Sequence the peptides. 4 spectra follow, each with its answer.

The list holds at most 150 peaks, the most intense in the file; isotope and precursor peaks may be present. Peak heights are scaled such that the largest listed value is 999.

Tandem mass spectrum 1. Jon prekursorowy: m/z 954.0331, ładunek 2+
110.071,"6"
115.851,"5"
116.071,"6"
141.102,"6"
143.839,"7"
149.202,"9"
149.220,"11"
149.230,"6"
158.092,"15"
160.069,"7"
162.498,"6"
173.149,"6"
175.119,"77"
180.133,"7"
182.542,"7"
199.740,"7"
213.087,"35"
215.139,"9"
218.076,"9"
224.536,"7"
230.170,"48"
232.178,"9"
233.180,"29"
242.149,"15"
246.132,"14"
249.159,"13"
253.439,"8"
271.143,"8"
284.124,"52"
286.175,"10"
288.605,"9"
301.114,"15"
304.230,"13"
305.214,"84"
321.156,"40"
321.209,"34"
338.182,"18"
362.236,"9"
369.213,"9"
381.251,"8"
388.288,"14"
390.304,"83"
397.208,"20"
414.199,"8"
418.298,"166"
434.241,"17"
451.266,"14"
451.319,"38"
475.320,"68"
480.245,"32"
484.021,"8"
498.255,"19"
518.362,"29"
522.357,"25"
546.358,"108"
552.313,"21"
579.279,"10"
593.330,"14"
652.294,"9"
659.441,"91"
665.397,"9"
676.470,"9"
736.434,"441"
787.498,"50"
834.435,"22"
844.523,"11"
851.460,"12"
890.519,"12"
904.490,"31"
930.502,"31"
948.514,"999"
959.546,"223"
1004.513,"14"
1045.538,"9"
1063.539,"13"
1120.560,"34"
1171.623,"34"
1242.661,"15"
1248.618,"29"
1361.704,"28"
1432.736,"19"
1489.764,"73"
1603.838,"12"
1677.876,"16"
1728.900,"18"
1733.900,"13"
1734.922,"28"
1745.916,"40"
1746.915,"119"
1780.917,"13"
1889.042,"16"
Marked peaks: 158.092 = y1-NH3, 175.119 = y1, 213.087 = internal-DP, 215.139 = internal-LT, 242.149 = internal-LQ, 284.124 = internal-PDA, 286.175 = internal-ALT, 301.114 = internal-QGD, 305.214 = cleaved tag, 321.156 = y2-NH3, 338.182 = y2, 390.304 = a1, 397.208 = internal-PDAL, 414.199 = internal-LQGD, 418.298 = b1, 434.241 = y3-NH3, 451.266 = y3, 475.320 = b2, 498.255 = internal-PDALT, 518.362 = a3, 546.358 = b3, 552.313 = y4, 659.441 = b4, 665.397 = y5, 736.434 = y6, 787.498 = b5, 834.435 = y7-NH3, 844.523 = b6, 851.460 = y7, 930.502 = y8-H2O, 948.514 = y8, 959.546 = b7, 1045.538 = y9-H2O, 1063.539 = y9, 1120.560 = y10, 1171.623 = b9, 1242.661 = b10, 1248.618 = y11, 1361.704 = y12, 1432.736 = y13, 1489.764 = y14
Peptide: [TMTpro]-LGALQGDPDALTLYR (99%)
Elemental formula: C79[13C]7H140N20[15N]2O26; Mass error: +1.7 ppm; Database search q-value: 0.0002

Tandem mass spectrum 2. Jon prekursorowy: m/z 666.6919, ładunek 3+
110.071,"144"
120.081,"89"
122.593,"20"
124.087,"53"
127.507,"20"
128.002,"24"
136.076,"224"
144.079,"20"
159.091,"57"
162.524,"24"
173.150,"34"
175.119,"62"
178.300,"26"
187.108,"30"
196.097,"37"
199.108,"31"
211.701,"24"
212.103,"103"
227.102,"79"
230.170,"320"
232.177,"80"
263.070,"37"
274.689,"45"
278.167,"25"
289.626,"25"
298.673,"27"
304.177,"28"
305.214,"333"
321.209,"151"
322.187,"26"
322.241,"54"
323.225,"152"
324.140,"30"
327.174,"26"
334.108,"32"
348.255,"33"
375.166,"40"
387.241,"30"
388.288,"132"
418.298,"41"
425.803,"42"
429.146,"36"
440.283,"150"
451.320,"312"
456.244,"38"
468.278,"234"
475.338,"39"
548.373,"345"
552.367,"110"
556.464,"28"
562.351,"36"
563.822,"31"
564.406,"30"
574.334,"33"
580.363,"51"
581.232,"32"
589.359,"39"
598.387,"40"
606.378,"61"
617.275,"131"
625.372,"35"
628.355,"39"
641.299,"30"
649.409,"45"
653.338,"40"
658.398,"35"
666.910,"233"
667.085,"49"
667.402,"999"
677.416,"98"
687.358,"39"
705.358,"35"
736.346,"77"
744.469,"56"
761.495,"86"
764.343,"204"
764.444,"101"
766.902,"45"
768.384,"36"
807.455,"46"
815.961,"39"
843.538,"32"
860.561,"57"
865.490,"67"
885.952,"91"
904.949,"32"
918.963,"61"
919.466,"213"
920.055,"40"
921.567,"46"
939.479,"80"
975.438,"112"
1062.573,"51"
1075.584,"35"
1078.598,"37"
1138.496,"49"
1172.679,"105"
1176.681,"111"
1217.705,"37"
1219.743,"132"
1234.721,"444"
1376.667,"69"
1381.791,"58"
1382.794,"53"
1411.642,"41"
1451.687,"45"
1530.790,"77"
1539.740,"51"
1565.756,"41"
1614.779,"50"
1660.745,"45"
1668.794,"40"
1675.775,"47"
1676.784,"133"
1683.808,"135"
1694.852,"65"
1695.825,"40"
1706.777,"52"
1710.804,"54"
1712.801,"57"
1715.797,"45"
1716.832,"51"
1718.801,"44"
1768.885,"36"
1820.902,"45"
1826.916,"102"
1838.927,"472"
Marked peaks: 120.081 = F immonium, 136.076 = Y immonium, 274.689 = y2(2+), 305.214 = cleaved tag, 375.166 = internal-PNY, 440.283 = a1, 451.320 = y1, 468.278 = b1, 548.373 = y2, 617.275 = b2, 687.358 = internal-PNYVGR, 736.346 = a3, 744.469 = y4-NH3, 761.495 = y4, 764.343 = b3, 843.538 = y5-NH3, 860.561 = y5, 975.438 = b5, 1138.496 = b6, 1217.705 = y8-NH3, 1234.721 = y8, 1381.791 = y9, 1382.794 = y9 isotope, 1530.790 = y10
Peptide: [+304.2071]-YC[+45.9877]FPNYVGRPK[+304.2071] (90%)

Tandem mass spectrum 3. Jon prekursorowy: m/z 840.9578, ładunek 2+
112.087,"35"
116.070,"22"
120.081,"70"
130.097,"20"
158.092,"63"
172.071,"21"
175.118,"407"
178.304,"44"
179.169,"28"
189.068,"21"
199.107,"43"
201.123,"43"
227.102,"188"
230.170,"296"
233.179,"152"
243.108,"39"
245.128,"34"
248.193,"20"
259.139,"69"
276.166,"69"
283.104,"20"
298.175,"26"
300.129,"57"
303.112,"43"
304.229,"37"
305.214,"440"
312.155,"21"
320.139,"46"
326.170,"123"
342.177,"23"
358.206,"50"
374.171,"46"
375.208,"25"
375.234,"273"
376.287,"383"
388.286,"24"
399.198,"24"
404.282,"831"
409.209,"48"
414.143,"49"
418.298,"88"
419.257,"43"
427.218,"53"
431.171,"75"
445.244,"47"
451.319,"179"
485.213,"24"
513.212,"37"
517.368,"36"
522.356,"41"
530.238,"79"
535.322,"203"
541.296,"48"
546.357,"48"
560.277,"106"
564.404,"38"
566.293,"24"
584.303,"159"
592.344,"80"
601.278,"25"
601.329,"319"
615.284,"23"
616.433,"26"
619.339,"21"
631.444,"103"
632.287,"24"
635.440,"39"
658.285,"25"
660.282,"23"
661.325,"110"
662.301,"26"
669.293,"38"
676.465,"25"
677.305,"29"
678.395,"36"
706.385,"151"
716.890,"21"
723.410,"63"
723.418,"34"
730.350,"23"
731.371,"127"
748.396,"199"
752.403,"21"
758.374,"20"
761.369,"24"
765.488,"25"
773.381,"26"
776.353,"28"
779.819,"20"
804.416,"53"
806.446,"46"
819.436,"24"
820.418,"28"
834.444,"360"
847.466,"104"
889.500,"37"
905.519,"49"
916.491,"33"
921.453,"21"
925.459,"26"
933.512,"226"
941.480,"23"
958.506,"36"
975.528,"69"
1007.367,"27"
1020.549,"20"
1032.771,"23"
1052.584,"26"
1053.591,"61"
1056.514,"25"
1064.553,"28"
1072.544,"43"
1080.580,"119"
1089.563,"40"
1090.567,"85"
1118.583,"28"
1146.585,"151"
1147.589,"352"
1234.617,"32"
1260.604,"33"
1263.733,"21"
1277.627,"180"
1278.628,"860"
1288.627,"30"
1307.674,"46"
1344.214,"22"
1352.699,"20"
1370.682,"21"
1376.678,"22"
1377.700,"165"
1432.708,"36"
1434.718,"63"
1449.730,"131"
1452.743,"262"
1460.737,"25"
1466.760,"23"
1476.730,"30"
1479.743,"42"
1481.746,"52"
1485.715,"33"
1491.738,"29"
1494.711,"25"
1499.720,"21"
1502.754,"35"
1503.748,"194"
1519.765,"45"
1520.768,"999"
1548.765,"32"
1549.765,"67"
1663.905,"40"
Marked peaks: 112.087 = R-NH3 immonium, 120.081 = F immonium, 158.092 = y1-NH3, 172.071 = internal-GN, 175.118 = y1, 189.068 = internal-MG, 199.107 = internal-PE-CO, 201.123 = internal-VT, 227.102 = internal-PE, 243.108 = internal-NQ, 245.128 = internal-FP, 259.139 = y2-NH3, 276.166 = y2, 300.129 = internal-GNQ, 303.112 = internal-MGN, 305.214 = cleaved tag, 326.170 = internal-PEV, 342.177 = internal-NQV, 358.206 = y3-NH3, 374.171 = internal-FPE, 375.234 = y3, 376.287 = a1, 399.198 = internal-GNQV, 404.282 = b1, 427.218 = internal-PEVT, 431.171 = internal-MGNQ, 535.322 = b2, 584.303 = y5-NH3, 592.344 = b3, 601.329 = y5, 678.395 = a4, 706.385 = b4, 731.371 = y6-NH3, 748.396 = y6, 806.446 = a5, 834.444 = b5, 847.466 = y7, 905.519 = a6, 916.491 = b6-NH3, 933.512 = b6, 958.506 = y8-NH3, 975.528 = y8, 1052.584 = a7, 1072.544 = y9-NH3, 1080.580 = b7, 1089.563 = y9, 1146.585 = y10, 1260.604 = y11-NH3, 1277.627 = y11
Peptide: [TMTpro]-VMGNQVFPEVTR (99%)
Elemental formula: C68[13C]7H122N18[15N]2O21S; Mass error: +1.2 ppm; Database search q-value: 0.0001

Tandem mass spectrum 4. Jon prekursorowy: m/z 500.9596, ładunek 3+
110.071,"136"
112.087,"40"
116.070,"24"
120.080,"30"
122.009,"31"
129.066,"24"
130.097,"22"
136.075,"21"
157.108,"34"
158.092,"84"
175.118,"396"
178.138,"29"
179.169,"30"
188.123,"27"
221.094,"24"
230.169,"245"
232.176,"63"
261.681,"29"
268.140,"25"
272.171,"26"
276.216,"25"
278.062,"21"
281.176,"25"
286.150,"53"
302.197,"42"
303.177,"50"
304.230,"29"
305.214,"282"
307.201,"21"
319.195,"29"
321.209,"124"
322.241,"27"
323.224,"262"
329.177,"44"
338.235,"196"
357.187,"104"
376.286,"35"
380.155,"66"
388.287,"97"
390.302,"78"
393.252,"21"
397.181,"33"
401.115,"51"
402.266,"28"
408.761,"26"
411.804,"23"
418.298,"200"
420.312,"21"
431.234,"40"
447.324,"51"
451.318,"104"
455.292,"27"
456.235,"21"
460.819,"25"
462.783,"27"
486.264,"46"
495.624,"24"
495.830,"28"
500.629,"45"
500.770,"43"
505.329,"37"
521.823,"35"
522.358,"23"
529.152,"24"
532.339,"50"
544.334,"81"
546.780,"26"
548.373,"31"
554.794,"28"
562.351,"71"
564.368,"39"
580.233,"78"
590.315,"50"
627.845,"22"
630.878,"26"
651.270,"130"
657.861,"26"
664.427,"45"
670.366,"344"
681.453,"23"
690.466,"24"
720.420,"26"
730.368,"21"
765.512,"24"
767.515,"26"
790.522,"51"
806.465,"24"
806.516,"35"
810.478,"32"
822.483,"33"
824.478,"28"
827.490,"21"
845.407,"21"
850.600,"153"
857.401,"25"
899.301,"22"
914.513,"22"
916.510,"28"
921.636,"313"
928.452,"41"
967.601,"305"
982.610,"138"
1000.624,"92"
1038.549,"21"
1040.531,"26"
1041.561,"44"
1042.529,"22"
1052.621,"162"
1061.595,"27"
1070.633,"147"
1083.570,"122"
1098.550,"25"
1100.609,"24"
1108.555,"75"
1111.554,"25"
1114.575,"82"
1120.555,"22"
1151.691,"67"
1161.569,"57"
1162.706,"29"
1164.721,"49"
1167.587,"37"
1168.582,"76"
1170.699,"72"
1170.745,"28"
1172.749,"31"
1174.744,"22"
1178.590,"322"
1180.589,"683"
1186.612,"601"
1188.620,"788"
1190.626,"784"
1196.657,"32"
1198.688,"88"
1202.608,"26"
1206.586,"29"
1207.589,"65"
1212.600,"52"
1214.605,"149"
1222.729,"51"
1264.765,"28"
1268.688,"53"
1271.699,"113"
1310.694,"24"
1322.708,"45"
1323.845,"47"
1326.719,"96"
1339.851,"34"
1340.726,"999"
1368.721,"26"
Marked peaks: 112.087 = R-NH3 immonium, 157.108 = y1-H2O, 158.092 = y1-NH3, 175.118 = y1, 286.150 = y2-NH3, 303.177 = y2, 305.214 = cleaved tag, 390.302 = a1, 418.298 = b1, 431.234 = y3, 580.233 = y4, 651.270 = y5, 850.600 = b2, 921.636 = b3, 1052.621 = b4-H2O, 1070.633 = b4, 1083.570 = y6, 1170.699 = a5, 1198.688 = b5
Peptide: [+304.2071]-LK[+304.2071]AC[+45.9877]QQR (90%)

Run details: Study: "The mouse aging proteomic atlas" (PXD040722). The origin of the sample is Mus musculus. Proteins were proteolysed with trypsin. Spectra were acquired on Orbitrap Fusion Lumos.